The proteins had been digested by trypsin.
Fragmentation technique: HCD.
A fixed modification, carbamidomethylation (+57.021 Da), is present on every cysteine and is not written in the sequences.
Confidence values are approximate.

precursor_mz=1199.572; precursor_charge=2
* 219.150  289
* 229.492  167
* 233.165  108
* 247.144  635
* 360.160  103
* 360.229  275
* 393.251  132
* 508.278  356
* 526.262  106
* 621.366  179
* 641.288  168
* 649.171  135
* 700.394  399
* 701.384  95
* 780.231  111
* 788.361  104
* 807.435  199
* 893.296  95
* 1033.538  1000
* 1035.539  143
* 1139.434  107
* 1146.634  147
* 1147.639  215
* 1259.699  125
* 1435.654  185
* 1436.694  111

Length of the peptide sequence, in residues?
19 amino acid residues.

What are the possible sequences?
VFIMDDCEEIIPEWLN(deam)FVK - very high

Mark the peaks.
1033.538 y8 | 247.144 b2 | 508.278 y4 | 219.150 a2 | 360.229 b3 | 807.435 y6 | 621.366 y5 | 1146.634 y9 | 393.251 y3 | 1259.699 y10 | 1139.434 b9 | 788.361 PEWLN(deam)F internal | 360.160 IMD internal

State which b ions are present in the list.
b2, b3 and b9.

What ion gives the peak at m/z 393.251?
The m/z 393.251 peak is y3, meaning the last 3 residues (FVK), charge 1+.